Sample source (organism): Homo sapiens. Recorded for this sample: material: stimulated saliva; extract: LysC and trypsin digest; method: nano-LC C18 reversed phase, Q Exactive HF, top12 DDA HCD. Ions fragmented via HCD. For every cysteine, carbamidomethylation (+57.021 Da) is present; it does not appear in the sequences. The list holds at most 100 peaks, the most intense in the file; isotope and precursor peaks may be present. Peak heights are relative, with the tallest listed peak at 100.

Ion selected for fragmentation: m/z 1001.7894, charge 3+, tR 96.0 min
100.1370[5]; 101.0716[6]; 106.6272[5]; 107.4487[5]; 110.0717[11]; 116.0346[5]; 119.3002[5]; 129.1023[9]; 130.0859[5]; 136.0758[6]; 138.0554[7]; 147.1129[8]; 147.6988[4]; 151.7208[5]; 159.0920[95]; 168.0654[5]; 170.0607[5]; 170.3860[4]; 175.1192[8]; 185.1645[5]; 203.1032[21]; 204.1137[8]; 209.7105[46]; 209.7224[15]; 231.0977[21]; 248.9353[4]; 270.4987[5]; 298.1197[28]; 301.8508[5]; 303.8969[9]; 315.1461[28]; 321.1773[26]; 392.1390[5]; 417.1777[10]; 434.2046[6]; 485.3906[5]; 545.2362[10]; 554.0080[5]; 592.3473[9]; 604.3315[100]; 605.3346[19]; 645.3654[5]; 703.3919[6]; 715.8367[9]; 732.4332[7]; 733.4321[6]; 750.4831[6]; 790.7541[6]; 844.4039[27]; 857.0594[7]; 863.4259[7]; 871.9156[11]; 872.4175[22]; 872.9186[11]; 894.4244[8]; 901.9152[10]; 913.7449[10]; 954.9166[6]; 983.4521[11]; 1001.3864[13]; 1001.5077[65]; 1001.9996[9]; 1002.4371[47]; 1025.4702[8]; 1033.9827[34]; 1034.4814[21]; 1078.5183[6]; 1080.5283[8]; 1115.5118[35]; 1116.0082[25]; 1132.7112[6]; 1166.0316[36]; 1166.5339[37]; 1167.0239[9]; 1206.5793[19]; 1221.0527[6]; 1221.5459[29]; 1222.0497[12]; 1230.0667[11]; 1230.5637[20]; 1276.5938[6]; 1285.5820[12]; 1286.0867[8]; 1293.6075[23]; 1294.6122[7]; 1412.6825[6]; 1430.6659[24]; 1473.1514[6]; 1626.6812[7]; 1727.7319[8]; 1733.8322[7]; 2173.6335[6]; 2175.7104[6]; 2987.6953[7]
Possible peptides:
- TEWQQTYTYDSGIHSGANTCVPSVSSK (confident)
PTMs: only the fixed ones; Precursor mass error: +3.7 ppm; Cleavages seen: 18 of 26; Protein match: Junction plakoglobin (JUP, P14923); Protein positions: 14-40; Species: Homo sapiens
Peak annotations: 604.3315 y_6 | 159.0920 immonium W | 1166.5339 y_22^2+ M+1 | 1166.0316 y_22^2+ | 1115.5118 y_21^2+ | 1033.9827 y_20^2+ | 1221.5459 y_23-17^2+ | 315.1461 int(WQ) | 844.4039 y_17^2+ | 321.1773 y_3 | 1116.0082 y_21^2+ M+1 | 1430.6659 y_14 | 1293.6075 y_13 | 1034.4814 y_20^2+ M+1 | 231.0977 b_2 | 203.1032 a_2 | 1230.5637 y_23^2+ M+1 | 1206.5793 y_12 | 605.3346 y_6 M+1 | 1285.5820 y_24-17^2+ | 1222.0497 y_23-17^2+ M+1 | 1230.0667 y_23^2+ | 110.0717 immonium H | 983.4521 y_19^2+ | 545.2362 b_4 | 901.9152 y_18^2+ | 417.1777 b_3 | 129.1023 y_1-18 | 715.8367 y_14^2+ | 147.1129 y_1 | 1286.0867 y_24-17^2+ M+1 | 1025.4702 y_20-17^2+ | 1294.6122 y_13 M+1 | 863.4259 y_8 | 954.9166 b_17-17^2+ | 1221.0527 y_23-18^2+ | 703.3919 y_7 | 101.0716 immonium Q | 136.0758 immonium Y | 1078.5183 y_10 | 1276.5938 y_13-17 | 130.0859 y_1-17